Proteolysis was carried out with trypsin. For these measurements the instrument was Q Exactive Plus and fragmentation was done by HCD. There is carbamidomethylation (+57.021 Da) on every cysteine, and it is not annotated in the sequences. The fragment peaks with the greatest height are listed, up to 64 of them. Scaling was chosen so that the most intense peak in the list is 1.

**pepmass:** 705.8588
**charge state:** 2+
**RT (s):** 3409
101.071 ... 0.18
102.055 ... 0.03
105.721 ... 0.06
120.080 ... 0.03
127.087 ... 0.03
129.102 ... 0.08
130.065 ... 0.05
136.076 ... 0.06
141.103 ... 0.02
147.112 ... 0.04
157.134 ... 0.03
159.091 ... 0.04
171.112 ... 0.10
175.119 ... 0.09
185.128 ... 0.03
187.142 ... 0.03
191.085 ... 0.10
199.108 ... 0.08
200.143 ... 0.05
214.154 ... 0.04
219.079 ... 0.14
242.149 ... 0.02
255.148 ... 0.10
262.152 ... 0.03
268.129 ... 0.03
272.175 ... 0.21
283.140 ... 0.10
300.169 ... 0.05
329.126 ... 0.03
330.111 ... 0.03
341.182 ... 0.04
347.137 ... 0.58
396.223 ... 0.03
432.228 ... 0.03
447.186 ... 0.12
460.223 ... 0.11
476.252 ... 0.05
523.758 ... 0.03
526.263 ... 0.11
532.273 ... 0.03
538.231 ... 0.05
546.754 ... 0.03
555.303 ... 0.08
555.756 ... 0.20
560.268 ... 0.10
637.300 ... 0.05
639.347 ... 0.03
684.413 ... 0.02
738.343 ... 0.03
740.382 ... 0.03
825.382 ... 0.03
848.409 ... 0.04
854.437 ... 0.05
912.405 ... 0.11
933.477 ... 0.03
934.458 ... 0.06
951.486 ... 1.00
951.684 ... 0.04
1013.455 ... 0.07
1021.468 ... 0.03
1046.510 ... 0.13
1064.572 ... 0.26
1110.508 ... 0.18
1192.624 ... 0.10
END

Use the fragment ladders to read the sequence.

Precursor: m/z 705.8588; charge: 2+; neutral mass: 1409.703 Da.

Reading the y ions from the C-terminus, with water plus a proton (19.018) as the start:
y1 175.119: +156.101 = R
y2 262.152: +87.033 = S
y4 526.263: +264.111 = maybe T + Y; order not shown
y5 639.347: +113.084 = L/I
y6 740.382: +101.035 = T
y7 854.437: +114.055 = N
y8 951.486: +97.049 = P
y9 1064.572: +113.086 = L/I
y10 1192.624: +128.052 = Q
Interval from the last y ion to the full peptide (MH+): 218.09 = maybe A + F, or A + M(+15.99), or M + S; order not shown

With a proton (1.007) as the starting point, the b ladder from the N-terminus reads:
b2 219.079: +218.072 = maybe A + M(+15.99), or M + S; order not shown
b3 347.137: +128.058 = Q
b4 460.223: +113.086 = L/I

These singly charged ions give only part of the sequence: <218.072>QLPNTL<264.111>SR. Leu and Ile weigh the same, so both are written L.

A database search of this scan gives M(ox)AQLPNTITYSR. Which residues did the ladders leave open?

218.072 Da is M(ox)A, whose residues add up to 218.073.
264.111 Da is TY, whose residues add up to 264.111.
The peptide's calculated mass is 1409.697 Da.

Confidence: 99%
Annotation: 101.071 immonium Q | 136.076 immonium Y | 175.119 y1 | 191.085 a2 | 214.154 int. QL-CO | 219.079 b2 | 242.149 int. QL | 262.152 y2 | 283.140 b3-CH4SO | 329.126 b3-H2O | 330.111 b3-NH3 | 347.137 b3 | 396.223 b4-CH4SO | 432.228 a4 | 460.223 b4 | 476.252 y8(2+) | 526.263 y4 | 639.347 y5 | 740.382 y6 | 854.437 y7 | 933.477 y8-H2O | 934.458 y8-NH3 | 951.486 y8 | 1064.572 y9 | 1192.624 y10